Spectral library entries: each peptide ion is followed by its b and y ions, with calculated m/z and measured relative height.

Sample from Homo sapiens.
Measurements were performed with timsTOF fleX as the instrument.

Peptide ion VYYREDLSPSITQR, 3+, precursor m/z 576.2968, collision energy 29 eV
814.407:56 = y_13(2+)
826.373:32 = b_6
901.510:28 = y_8
939.457:100 = b_7
1016.537:21 = y_9
1026.489:56 = b_8

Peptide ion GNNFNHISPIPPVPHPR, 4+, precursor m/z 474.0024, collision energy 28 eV
172.072:100 = b_2
433.183:35 = b_4
799.457:100 = y_7
804.444:37 = y_14(2+)
811.415:42 = b_15(2+)
884.401:17 = b_8
918.487:17 = y_16(2+)

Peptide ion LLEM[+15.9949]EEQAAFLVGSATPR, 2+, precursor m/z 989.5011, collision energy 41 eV
800.462:42 = y_8
889.397:92 = b_7
947.531:100 = y_9
960.434:19 = b_8
1018.568:20 = y_10
1031.471:78 = b_9
1217.664:41 = y_12

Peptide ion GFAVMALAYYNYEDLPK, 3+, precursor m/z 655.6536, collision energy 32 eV
878.425:100 = y_7
924.465:24 = b_9
1041.489:78 = y_8

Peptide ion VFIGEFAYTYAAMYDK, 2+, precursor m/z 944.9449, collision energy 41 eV
698.318:76 = y_6
764.398:100 = b_7
861.381:80 = y_7
927.461:80 = b_8
962.429:72 = y_8
1125.492:91 = y_9
1191.572:93 = b_10
1343.598:89 = y_11

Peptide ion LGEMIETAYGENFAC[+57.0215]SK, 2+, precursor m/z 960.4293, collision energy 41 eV
544.280:36 = b_5
673.323:70 = b_6
774.370:100 = b_7
845.407:70 = b_8
912.388:73 = y_8
1008.471:46 = b_9
1075.451:63 = y_9
1247.536:71 = y_11

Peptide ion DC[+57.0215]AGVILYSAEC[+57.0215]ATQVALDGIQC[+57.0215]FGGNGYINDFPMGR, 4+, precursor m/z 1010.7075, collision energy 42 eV
347.102:33 = b_3
642.296:48 = y_11(2+)
892.423:87 = b_8
916.896:73 = y_16(2+)
949.456:52 = y_8
979.455:16 = b_9
1001.949:96 = y_18(2+)
1050.492:75 = b_10
1059.462:52 = y_19(2+)
1112.519:43 = y_9
1151.523:100 = y_21(2+)

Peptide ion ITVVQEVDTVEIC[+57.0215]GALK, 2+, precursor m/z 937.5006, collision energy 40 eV
884.472:92 = b_8
889.481:40 = y_8
985.520:92 = b_9
990.529:100 = y_9
1105.556:77 = y_10
1204.624:58 = y_11
1560.794:21 = y_14

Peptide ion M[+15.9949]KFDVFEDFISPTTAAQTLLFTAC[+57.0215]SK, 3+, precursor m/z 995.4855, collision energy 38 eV
908.927:100 = b_16(2+)
939.497:34 = y_8
1023.480:64 = b_18(2+)
1040.545:57 = y_9
1080.022:68 = b_19(2+)
1175.508:23 = b_9

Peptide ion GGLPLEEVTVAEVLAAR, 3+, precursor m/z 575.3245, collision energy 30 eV
828.494:83 = y_8
896.472:40 = b_9
929.541:100 = y_9
995.541:22 = b_10
1028.610:33 = y_10
1066.578:37 = b_11

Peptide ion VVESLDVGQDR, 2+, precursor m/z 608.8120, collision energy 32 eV
799.420:8 = b_8
802.405:4 = y_7
889.437:18 = y_8
1018.480:100 = y_9
1042.505:11 = b_10
1117.548:5 = y_10